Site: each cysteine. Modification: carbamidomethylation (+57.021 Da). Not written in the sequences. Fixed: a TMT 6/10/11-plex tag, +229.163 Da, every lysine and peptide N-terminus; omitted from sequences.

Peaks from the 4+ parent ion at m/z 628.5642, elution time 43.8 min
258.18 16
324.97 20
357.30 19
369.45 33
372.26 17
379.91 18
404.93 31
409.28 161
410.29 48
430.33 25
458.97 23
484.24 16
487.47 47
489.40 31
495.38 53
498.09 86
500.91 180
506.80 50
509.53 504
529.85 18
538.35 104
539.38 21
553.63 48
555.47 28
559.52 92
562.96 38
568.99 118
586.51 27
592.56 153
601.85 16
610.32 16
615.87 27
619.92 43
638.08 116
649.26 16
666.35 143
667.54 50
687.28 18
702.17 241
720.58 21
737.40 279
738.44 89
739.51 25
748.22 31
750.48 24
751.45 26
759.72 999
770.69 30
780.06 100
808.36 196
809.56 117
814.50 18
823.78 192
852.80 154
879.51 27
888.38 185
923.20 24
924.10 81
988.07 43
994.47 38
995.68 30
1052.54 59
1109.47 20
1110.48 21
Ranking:
- RATTVTGTPCQDWAAQEPHR 0.99
Modified residues: only the fixed ones | Formula: C103[13C]4H168N33[15N]O34S | Intensity explained: 66% | Cleavages seen: 12 of 19 | Protein match: Plasminogen (PLG, P00747) | Residues: 493-512 | Residues whose order the peaks leave open: R1-T6, P9-C10, P18-H19
Assigned peaks: y7++ at 404.93; y3 at 409.28; y3 iso1 at 410.29; b6++ at 430.33; b7++ at 458.97; y8++ at 498.09; b8++ at 509.53; y4 at 538.35; y4 iso1 at 539.38; y9++ at 555.47; b10++ at 638.08; y5 at 666.35; y5 iso1 at 667.54; b11++ at 702.17; y6 at 737.40; y6 iso1 at 738.44; b12-H2O++ at 750.48; b12++ at 759.72; b19+++ at 780.06; y7 at 808.36; b13++ at 852.80; b14++ at 888.38; y8 at 994.47; y9 at 1109.47

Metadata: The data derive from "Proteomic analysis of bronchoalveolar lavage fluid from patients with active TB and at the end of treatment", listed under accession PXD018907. In terms of species, the sample is from Homo sapiens. Recorded for this sample: material: bronchoalveolar lavage fluid supernatant; mixed groups: active TB pretreatment and end of treatment in one TMT set; extract: albumin and IgG depleted, C18 StageTip fractionated peptides; fraction: fraction 3. The sample was digested using trypsin. Mass spectrometer: Orbitrap Fusion Lumos. Fragmentation method: CID. The fragment scans are low resolution (about ±0.5 m/z).